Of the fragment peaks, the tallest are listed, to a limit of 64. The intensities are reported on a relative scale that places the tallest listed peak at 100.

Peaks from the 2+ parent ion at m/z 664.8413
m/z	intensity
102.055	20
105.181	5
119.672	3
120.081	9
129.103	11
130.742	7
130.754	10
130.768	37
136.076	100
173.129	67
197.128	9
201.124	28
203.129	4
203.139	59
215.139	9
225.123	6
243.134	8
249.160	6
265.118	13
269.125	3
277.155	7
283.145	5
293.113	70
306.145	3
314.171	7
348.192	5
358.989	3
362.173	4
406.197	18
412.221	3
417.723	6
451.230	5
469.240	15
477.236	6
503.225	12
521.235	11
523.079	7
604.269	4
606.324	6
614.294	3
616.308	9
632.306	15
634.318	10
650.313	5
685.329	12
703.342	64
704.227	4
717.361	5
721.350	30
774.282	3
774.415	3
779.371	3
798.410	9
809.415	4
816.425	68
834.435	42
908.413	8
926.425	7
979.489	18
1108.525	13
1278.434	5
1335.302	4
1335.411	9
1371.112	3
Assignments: 203.14 -> y2; 201.12 -> b2; 650.31 -> b7; 721.35 -> b8; 834.44 -> b9; 314.17 -> y3-18; 477.24 -> y4-18; 469.24 -> b6-18; 632.31 -> b7-18; 703.34 -> b8-18; 816.43 -> b9-18; 979.49 -> b10-18; 1108.53 -> b11-18; 173.13 -> a2; 215.14 -> int EL-28; 225.12 -> int EL-18; 243.13 -> int EL; 249.16 -> int IY-28; 265.12 -> int YE-28; 277.16 -> int IY; 293.11 -> int YE; 306.15 -> int AYA; 348.19 -> int YAI; 406.20 -> int IYE; 102.06 -> imm. E; 136.08 -> imm. Y
Best match: TVGGTAYAIYELA 0.90
Chemical formula: C61H93N13O20
Calculated monoisotopic mass: 1327.6660 Da
Error: +1.6 ppm
Bond coverage: 5 of 12
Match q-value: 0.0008
Source protein: Cytochrome c oxidase subunit 7A2, mitochondrial (COX7A2, P14406)
Protein positions: 62-74
Taxon: Homo sapiens
Order taken from the database: T1-V2, G3-Y7, Y10-E11, L12-A13

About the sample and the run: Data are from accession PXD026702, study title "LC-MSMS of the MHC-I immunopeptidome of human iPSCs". This one is from Homo sapiens. These peptides were analyzed without prior protease digestion. Spectra were acquired on Q Exactive HF.